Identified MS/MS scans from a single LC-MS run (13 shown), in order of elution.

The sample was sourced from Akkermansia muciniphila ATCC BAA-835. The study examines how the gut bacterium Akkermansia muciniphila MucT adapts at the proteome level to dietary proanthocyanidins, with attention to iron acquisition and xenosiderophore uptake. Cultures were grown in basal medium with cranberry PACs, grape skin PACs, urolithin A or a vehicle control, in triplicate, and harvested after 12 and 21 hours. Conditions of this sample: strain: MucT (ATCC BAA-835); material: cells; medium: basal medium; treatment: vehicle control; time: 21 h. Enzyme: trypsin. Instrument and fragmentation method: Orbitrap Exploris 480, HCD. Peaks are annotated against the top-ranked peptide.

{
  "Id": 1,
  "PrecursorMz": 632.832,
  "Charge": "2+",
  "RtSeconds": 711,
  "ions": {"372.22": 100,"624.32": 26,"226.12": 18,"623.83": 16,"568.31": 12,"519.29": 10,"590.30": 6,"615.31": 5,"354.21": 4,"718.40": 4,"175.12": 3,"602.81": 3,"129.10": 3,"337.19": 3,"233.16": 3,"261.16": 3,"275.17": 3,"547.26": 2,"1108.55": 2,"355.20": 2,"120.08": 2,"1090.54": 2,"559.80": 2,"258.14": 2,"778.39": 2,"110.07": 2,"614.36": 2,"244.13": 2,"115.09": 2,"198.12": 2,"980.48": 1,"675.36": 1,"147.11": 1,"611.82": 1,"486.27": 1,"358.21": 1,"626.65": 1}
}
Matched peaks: {"y_1": 175.12, "y_6": 590.30, "y_7": 718.40, "y_11 2+": 568.31, "b_5": 547.26, "b_6": 675.36, "b_11": 1090.54, "y_11-NH3 2+": 559.80, "parent-H2O 2+": 623.83, "parent-NH3 2+": 624.32, "F immonium": 120.08}
Peptide call: EGGFRKPGFGGR
Chance of being right: 90%
Cleavages seen: 4 of 11
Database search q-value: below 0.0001
Order taken from the database: G2-R5, P7-G11

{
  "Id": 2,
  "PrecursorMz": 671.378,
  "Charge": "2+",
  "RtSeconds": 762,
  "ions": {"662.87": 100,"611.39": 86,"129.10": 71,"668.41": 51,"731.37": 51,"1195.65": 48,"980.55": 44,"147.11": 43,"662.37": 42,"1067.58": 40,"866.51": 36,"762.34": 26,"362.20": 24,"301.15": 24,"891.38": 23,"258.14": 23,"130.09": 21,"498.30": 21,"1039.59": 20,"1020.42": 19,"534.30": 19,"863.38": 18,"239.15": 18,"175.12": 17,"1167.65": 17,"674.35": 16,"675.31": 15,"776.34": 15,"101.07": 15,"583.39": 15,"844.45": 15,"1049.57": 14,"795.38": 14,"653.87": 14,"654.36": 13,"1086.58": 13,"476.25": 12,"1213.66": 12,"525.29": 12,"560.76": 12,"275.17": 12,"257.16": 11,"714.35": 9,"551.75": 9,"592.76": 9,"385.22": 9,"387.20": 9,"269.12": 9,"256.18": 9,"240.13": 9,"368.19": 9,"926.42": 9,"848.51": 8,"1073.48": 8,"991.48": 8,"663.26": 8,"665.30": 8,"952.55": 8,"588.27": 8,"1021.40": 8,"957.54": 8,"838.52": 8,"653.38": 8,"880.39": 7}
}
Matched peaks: {"y_1": 147.11, "y_2": 275.17, "y_3": 362.20, "y_4": 476.25, "y_6": 674.35, "y_7": 731.37, "y_8": 844.45, "y_9": 957.54, "y_10": 1086.58, "b_2": 256.18, "b_3": 385.22, "b_4": 498.30, "b_5": 611.39, "b_6": 668.41, "b_8": 866.51, "b_9": 980.55, "b_10": 1067.58, "b_10 2+": 534.30, "b_11": 1195.65, "y_1-H2O": 129.10, "y_1-NH3": 130.09, "y_2-H2O": 257.16, "y_2-NH3": 258.14, "y_7-NH3": 714.35, "b_2-NH3": 239.15, "b_3-NH3": 368.19, "b_10-H2O": 1049.57, "b_10-H2O 2+": 525.29, "a_5": 583.39, "a_8": 838.52, "a_9": 952.55, "a_10": 1039.59, "a_11": 1167.65, "parent-H2O 2+": 662.37, "parent-NH3 2+": 662.87, "Q immonium": 101.07}
Peptide call: VRELLGPTNSQK
Chance of being right: 99%
Cleavages seen: 9 of 11
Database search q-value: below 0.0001
Order taken from the database: V1-R2, P7-T8
Probably co-isolated: MMRDELSKEESSSNPDR/3 at m/z 670.97, with y_1 175.12, y_3 387.20, y_5 588.27, b_5 663.26, y_6 675.31, y_7 762.34, b_6 776.34, b_7 863.38, y_8 891.38, y_9 1020.42

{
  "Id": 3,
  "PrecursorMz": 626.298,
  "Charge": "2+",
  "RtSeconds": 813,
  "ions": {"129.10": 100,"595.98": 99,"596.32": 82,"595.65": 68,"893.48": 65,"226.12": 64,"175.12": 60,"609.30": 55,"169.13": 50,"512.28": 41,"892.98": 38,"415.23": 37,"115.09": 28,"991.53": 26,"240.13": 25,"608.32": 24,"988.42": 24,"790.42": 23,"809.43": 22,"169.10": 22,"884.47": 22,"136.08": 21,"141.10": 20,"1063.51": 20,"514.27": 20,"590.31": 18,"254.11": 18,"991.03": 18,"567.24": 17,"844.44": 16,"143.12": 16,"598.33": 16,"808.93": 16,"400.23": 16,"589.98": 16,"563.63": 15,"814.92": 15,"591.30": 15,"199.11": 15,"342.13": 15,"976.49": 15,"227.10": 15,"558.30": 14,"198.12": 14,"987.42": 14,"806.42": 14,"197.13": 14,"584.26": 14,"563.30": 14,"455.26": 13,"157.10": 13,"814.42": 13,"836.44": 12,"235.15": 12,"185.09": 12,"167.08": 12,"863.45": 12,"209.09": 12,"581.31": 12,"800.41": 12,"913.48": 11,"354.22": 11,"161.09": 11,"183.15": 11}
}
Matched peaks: {"y_1": 175.12, "y_3": 400.23, "y_4": 514.27, "y_6": 790.42, "y_8": 976.49, "y_9": 1063.51, "a_2": 161.09, "Y immonium": 136.08}
Peptide call: TSSGEYINPQR
Chance of being right: 90%
Cleavages seen: 6 of 10
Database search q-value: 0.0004
Order taken from the database: T1-S2, G4-E5, Y6-I7, P9-Q10

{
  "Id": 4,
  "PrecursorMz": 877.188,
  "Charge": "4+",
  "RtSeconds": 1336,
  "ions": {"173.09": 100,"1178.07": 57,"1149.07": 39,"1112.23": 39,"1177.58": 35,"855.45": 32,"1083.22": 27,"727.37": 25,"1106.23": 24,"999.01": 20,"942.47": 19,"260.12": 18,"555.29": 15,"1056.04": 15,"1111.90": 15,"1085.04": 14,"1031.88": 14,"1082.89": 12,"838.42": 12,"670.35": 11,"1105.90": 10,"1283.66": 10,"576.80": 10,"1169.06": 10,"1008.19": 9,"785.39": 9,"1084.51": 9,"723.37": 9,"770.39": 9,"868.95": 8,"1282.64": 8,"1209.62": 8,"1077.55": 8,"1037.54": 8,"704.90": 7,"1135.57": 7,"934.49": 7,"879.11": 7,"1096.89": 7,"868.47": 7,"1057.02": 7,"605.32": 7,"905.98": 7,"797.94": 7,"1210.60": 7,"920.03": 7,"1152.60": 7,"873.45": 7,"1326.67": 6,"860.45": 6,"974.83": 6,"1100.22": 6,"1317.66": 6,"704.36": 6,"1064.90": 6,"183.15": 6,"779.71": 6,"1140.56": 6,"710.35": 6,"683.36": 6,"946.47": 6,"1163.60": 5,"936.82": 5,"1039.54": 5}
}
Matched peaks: {"y_2": 173.09, "y_3": 260.12, "y_7": 670.35, "y_8": 727.37, "y_9": 855.45, "y_10": 942.47, "y_12": 1152.60, "y_12 2+": 576.80, "y_13": 1209.62, "y_13 2+": 605.32, "b_12 2+": 704.90, "b_13 2+": 797.94, "b_15 2+": 905.98, "b_16 2+": 934.49, "b_17 2+": 999.01, "b_18 2+": 1056.04, "b_18 3+": 704.36, "b_19 3+": 723.37, "b_20 2+": 1149.07, "b_21 2+": 1177.58, "b_21 3+": 785.39, "b_23 2+": 1282.64, "b_30 3+": 1082.89, "b_31 3+": 1111.90, "y_6-H2O": 555.29, "y_8-NH3": 710.35, "y_9-NH3": 838.42, "y_11-H2O": 1037.54, "y_12-NH3": 1135.57, "b_20-NH3 2+": 1140.56, "b_21-NH3 2+": 1169.06, "b_24-NH3 2+": 1317.66, "b_30 3+ isotope": 1083.22, "b_31 3+ isotope": 1112.23, "b_21 2+ isotope": 1178.07}
Peptide call: VVRPVTEKDREVWDTGENGEGPLSQGPKANSPG
Chance of being right: 90%
Cleavages seen: 15 of 32
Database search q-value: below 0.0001
Order taken from the database: V1-V12, D14-T15, P22-L23, P27-N30, P32-G33

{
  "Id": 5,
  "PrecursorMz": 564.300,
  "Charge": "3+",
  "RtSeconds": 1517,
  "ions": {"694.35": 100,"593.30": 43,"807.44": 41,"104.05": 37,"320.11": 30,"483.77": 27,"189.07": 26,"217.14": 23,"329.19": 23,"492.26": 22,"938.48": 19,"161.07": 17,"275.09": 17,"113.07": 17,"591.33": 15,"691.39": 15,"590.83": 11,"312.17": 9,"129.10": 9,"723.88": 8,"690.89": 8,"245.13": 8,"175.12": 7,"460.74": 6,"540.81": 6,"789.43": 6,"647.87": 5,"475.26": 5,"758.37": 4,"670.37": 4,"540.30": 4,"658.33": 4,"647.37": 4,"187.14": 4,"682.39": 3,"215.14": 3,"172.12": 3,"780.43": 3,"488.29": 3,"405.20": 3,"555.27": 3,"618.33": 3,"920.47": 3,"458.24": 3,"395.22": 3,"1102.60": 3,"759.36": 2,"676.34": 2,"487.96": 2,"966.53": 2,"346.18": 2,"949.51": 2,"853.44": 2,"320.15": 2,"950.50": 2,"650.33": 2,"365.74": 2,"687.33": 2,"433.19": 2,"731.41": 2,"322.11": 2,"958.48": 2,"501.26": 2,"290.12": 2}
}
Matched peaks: {"y_4": 618.33, "y_5": 731.41, "y_8": 1102.60, "y_11 2+": 723.88, "y_12 2+": 780.43, "b_2": 245.13, "y_1-H2O": 129.10, "a_2": 217.14, "M immonium": 104.05}
Peptide call: MISEKEELLEWRK
Chance of being right: 90%
Cleavages seen: 5 of 12
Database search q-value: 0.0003
Order taken from the database: S3-K5, E6-L8, E10-K13
Probably co-isolated: GMMLTTYPGR/2 at m/z 563.77, with y_1 175.12, b_2 189.07, b_3 320.11, y_3 329.19, b_4 433.19, y_4 492.26, y_5 593.30, y_6 694.35, y_7 807.44, y_8 938.48

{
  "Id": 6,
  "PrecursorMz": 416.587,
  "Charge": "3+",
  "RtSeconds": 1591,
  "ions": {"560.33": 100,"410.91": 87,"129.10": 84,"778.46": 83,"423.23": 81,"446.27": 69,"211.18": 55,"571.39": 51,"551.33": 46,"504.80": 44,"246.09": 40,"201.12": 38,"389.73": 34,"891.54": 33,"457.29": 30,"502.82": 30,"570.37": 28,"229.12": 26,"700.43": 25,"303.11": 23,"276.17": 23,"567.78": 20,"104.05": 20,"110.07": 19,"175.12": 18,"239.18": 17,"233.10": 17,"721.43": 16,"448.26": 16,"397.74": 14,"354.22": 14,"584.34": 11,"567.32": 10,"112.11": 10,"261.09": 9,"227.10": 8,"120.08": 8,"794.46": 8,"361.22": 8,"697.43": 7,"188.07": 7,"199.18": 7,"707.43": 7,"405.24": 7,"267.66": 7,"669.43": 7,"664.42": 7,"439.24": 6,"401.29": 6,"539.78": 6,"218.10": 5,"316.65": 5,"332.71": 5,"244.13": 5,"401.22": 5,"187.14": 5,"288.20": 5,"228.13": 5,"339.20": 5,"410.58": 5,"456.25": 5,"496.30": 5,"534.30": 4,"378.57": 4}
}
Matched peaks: {"y_1": 175.12, "y_2": 276.17, "y_3": 423.23, "y_4": 551.33, "y_5": 664.42, "y_5 2+": 332.71, "y_6": 721.43, "y_6 2+": 361.22, "y_7": 778.46, "y_7 2+": 389.73, "y_8": 891.54, "y_8 2+": 446.27, "y_9 2+": 502.82, "y_10 2+": 560.33, "b_2": 244.13, "b_6": 584.34, "b_7": 697.43, "y_4-NH3 2+": 267.66, "b_2-NH3": 227.10, "b_3-H2O": 339.20, "a_7": 669.43, "parent-H2O 3+": 410.58, "parent-NH3 3+": 410.91, "internal-DL-CO": 201.12, "internal-LGG": 228.13, "internal-DL": 229.12, "F immonium": 120.08}
Peptide call: KDLLGGLKFTR
Chance of being right: 99%
Cleavages seen: 10 of 10
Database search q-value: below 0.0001
Order taken from the database: none

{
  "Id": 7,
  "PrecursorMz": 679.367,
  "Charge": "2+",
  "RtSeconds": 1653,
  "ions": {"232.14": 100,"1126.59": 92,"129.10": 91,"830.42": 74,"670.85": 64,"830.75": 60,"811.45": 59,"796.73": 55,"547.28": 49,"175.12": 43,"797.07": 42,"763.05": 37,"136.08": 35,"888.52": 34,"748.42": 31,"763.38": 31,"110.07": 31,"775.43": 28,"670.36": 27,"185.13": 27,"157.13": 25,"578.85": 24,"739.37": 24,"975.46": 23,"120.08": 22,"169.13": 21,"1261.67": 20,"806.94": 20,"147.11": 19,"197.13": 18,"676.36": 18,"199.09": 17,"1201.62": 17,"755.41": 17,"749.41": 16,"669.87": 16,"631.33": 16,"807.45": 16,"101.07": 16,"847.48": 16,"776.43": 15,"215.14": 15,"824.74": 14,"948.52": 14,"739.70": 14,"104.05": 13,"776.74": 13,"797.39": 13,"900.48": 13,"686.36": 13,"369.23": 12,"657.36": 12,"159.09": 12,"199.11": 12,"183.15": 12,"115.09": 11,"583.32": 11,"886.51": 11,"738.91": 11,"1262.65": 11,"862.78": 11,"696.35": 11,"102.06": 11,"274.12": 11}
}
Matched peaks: {"y_1": 175.12, "y_2": 232.14, "y_5": 547.28, "y_9": 975.46, "y_11": 1201.62, "b_7": 811.45, "b_10": 1126.59, "parent-H2O 2+": 670.36, "parent-NH3 2+": 670.85}
Peptide call: RIIPCLDVTDGR
Chance of being right: 90%
Cleavages seen: 5 of 11
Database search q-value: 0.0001
Order taken from the database: P4-D7, V8-D10

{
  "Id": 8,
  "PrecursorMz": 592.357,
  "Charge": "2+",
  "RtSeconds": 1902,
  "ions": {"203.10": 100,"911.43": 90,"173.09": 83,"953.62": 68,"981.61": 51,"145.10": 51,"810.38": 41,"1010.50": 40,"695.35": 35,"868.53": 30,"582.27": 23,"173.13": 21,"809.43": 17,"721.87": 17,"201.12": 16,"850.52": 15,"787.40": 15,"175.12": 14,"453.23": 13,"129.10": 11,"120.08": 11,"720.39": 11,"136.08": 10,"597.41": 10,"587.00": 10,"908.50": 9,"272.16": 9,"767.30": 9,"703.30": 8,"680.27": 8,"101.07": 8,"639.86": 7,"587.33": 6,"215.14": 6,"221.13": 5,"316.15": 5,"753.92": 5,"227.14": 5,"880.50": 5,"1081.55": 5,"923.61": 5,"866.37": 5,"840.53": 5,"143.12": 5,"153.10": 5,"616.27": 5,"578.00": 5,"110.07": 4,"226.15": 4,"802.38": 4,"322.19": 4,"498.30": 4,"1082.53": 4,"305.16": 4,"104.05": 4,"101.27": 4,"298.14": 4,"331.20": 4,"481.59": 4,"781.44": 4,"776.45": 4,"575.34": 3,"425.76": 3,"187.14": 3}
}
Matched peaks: {"y_2": 203.10, "b_2": 215.14, "b_5": 597.41, "b_8": 868.53, "b_9": 981.61, "b_8-H2O": 850.52, "b_8-H2O 2+": 425.76, "a_2": 187.14, "a_8": 840.53, "a_9": 953.62}
Peptide call: TIRLLPSSIPS
Chance of being right: 90%
Cleavages seen: 4 of 10
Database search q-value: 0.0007
Order taken from the database: T1-I2, R3-L5, P6-S8, P10-S11
Probably co-isolated: TAVTDIEMFR/2 at m/z 591.80, with b_2 173.09, y_1 175.12, b_3 272.16, y_2 322.19, y_3 453.23, y_4 582.27, y_5 695.35, y_6 810.38, y_7 911.43, y_8 1010.50

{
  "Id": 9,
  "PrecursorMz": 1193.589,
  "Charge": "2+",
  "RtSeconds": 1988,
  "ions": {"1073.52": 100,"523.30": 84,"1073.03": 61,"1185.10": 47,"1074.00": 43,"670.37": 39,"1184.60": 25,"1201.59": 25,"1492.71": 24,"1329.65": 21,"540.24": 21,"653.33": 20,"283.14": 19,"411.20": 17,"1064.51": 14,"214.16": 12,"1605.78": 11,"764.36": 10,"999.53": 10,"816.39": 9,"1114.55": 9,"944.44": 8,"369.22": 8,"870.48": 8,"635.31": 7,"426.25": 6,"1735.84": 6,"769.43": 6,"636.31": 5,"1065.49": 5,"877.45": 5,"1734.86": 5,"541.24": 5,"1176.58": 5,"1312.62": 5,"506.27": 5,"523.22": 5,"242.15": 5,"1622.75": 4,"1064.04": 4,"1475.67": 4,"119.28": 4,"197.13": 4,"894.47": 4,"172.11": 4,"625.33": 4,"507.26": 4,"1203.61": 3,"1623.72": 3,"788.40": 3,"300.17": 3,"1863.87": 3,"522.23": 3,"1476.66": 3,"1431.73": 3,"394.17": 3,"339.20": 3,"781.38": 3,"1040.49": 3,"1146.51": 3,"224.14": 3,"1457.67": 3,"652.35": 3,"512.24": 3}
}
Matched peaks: {"y_3": 369.22, "y_4": 426.25, "y_5": 523.30, "y_6": 670.37, "y_7": 769.43, "y_8": 870.48, "y_9": 999.53, "y_10": 1114.55, "y_11": 1201.59, "y_12": 1329.65, "y_13": 1492.71, "y_14": 1605.78, "b_2": 242.15, "b_3": 339.20, "b_8": 894.47, "b_16": 1863.87, "y_12-NH3": 1312.62, "y_13-NH3": 1475.67, "y_19-NH3 2+": 1064.51, "b_2-H2O": 224.14, "b_5-H2O": 506.27, "b_5-NH3": 507.26, "b_6-NH3": 635.31, "b_7-NH3": 764.36, "b_8-NH3": 877.45, "a_2": 214.16, "internal-PGQ": 283.14, "internal-PGQQ": 411.20, "internal-PGQQE": 540.24, "internal-PGQQEL": 653.33}
Peptide call: QLPGQQELYQSDETVFPGPPR
Chance of being right: 99%
Cleavages seen: 14 of 20
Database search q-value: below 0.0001
Order taken from the database: Q1-L2, G4-E7, P19-R21

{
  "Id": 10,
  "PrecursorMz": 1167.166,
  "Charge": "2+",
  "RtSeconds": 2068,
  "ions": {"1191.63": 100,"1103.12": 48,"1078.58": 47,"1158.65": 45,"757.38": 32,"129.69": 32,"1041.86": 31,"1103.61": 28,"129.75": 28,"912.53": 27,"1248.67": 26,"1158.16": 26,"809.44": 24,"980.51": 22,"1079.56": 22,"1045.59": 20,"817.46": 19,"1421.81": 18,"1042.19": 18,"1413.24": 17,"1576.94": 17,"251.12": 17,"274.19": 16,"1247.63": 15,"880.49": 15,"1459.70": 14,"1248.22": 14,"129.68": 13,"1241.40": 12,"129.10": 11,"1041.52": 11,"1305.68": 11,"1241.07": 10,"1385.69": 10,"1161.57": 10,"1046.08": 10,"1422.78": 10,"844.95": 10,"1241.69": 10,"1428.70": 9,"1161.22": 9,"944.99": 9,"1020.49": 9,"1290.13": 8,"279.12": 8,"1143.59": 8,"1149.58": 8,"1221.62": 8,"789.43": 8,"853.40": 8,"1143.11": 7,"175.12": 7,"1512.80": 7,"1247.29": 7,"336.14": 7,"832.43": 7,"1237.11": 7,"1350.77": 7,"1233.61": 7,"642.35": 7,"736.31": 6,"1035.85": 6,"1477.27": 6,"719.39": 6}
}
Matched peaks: {"y_9": 912.53, "y_13": 1350.77, "y_15": 1576.94, "y_20 2+": 1103.12, "b_5": 642.35, "b_6": 757.38, "b_12": 1421.81, "b_19 2+": 1045.59, "y_1-H2O": 129.10, "parent-H2O 2+": 1158.16, "parent-NH3 2+": 1158.65}
Peptide call: KREVEDLLPLLDAEAVAARPK
Chance of being right: 90%
Cleavages seen: 6 of 20
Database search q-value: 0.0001
Order taken from the database: R2-E5, P9-D12, A13-R19, P20-K21

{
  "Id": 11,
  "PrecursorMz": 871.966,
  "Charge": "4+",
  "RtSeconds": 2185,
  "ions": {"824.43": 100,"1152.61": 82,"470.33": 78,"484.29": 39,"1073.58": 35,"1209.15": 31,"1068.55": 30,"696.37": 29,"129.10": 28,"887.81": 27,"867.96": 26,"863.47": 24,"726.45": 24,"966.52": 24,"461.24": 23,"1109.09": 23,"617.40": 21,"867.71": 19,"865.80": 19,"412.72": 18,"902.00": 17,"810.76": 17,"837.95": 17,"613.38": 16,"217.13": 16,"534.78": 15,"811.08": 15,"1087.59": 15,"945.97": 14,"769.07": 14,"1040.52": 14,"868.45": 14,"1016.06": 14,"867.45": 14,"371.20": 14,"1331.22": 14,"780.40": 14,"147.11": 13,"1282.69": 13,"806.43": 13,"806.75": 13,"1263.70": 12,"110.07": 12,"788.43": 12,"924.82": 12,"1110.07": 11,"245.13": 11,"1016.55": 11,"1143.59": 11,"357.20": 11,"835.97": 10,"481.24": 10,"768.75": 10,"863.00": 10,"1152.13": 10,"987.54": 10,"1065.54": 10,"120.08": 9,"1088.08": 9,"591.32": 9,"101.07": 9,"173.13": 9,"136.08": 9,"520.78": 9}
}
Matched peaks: {"y_1": 147.11, "y_15 2+": 788.43, "y_16 2+": 837.95, "y_17 2+": 902.00, "y_18 2+": 966.52, "y_19 2+": 1016.06, "y_20 2+": 1073.58, "y_21 2+": 1109.09, "y_22 2+": 1152.61, "y_22 3+": 768.75, "y_23 2+": 1209.15, "y_23 3+": 806.43, "y_24 2+": 1282.69, "y_25 2+": 1331.22, "y_25 3+": 887.81, "b_3": 371.20, "b_4": 484.29, "b_6": 696.37, "b_7": 824.43, "b_7 2+": 412.72, "b_8 2+": 461.24, "b_9": 1068.55, "b_9 2+": 534.78, "b_10 2+": 591.32, "y_1-H2O": 129.10, "y_22-H2O 2+": 1143.59, "b_2-NH3 2+": 120.08, "parent-H2O 4+": 867.45, "parent-NH3 4+": 867.71, "internal-PF-CO": 217.13, "internal-PF": 245.13, "Q immonium": 101.07, "parent-NH3 4+ isotope": 867.96}
Peptide call: RVDIPDQPFISADVEKVQTVERATSLAEGSVK
Chance of being right: 90%
Cleavages seen: 15 of 31
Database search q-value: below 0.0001
Order taken from the database: R1-D3, P5-D6, Q18-V31

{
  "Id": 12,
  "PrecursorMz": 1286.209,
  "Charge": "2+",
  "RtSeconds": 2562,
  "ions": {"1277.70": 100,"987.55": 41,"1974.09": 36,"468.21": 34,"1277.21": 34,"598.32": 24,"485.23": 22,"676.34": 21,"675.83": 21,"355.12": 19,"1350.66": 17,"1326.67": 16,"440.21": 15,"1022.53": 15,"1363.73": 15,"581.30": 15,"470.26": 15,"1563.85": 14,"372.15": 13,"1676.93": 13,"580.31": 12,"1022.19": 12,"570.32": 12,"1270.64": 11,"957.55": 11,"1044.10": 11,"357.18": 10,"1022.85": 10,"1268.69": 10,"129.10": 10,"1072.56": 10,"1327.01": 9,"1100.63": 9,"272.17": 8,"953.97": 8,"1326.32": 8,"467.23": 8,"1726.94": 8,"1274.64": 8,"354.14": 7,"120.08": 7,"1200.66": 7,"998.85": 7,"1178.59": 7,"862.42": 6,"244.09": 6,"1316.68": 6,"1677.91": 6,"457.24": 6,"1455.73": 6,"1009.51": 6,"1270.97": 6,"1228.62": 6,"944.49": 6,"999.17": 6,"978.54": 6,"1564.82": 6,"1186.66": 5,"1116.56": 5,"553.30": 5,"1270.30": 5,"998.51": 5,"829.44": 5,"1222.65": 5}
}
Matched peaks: {"y_7": 829.44, "y_8": 957.55, "y_9": 1072.56, "y_10": 1200.66, "y_11": 1363.73, "y_13": 1563.85, "y_14": 1676.93, "y_17": 1974.09, "y_17 2+": 987.55, "y_18 2+": 1044.10, "y_19 2+": 1100.63, "y_21 2+": 1186.66, "b_4": 372.15, "b_5": 485.23, "b_6": 598.32, "y_1-H2O": 129.10, "y_17-H2O 2+": 978.54, "b_4-H2O": 354.14, "b_4-NH3": 355.12, "b_5-H2O": 467.23, "b_5-NH3": 468.21, "b_6-H2O": 580.31, "b_6-NH3": 581.30, "a_5": 457.24, "a_6": 570.32, "parent-H2O 2+": 1277.21, "parent-NH3 2+": 1277.70, "internal-AGD": 244.09, "internal-AGDL": 357.18, "F immonium": 120.08}
Peptide call: QAGDLLPTVITVYKDKSFSFITK
Chance of being right: 99%
Cleavages seen: 11 of 22
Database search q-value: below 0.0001
Order taken from the database: Q1-A2, G3-D4, P7-V9, T11-V12, S17-K23

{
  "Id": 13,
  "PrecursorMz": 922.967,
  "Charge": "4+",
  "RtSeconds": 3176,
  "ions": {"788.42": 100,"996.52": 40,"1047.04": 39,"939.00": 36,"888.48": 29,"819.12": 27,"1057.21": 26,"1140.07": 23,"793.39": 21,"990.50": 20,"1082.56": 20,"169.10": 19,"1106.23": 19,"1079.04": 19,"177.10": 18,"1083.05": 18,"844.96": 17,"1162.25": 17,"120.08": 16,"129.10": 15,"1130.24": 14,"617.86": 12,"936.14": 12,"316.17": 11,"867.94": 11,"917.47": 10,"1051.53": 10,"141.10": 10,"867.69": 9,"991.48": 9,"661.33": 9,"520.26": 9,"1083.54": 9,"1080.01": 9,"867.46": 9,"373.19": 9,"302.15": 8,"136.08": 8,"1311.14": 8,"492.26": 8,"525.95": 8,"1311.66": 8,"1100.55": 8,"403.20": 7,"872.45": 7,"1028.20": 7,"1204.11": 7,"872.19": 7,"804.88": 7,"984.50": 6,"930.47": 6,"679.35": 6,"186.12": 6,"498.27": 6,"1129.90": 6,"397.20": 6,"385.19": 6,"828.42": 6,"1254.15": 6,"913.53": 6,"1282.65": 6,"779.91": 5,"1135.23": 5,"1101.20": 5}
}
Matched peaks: {"y_10 2+": 617.86, "y_13 2+": 788.42, "y_13 3+": 525.95, "y_14 2+": 844.96, "y_15 2+": 888.48, "y_16 2+": 939.00, "y_17 2+": 996.52, "y_18 2+": 1047.04, "y_19 2+": 1082.56, "y_20 2+": 1140.07, "y_21 2+": 1204.11, "y_23 2+": 1311.14, "y_25 3+": 936.14, "y_26 3+": 990.50, "y_27 3+": 1028.20, "y_28 3+": 1057.21, "y_29 3+": 1106.23, "y_30 3+": 1129.90, "y_31 3+": 1162.25, "b_3": 302.15, "b_4": 373.19, "b_5": 520.26, "b_12": 1282.65, "y_13-NH3 2+": 779.91, "b_10-NH3": 1051.53, "a_2": 177.10, "a_5": 492.26, "internal-PA-CO": 141.10, "internal-PA": 169.10, "internal-GK": 186.12, "internal-FPA": 316.17, "internal-PAFS": 403.20, "internal-PAFSIY": 679.35, "F immonium": 120.08, "Y immonium": 136.08, "y_30 3+ isotope": 1130.24}
Peptide call: GFPAFSIYGKDVQDATDTSIPEDVAEKILRFCR
Chance of being right: 99%
Cleavages seen: 18 of 32
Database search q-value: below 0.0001
Order taken from the database: G1-F2, G9-K10, D11-V12, P21-D23, V24-R33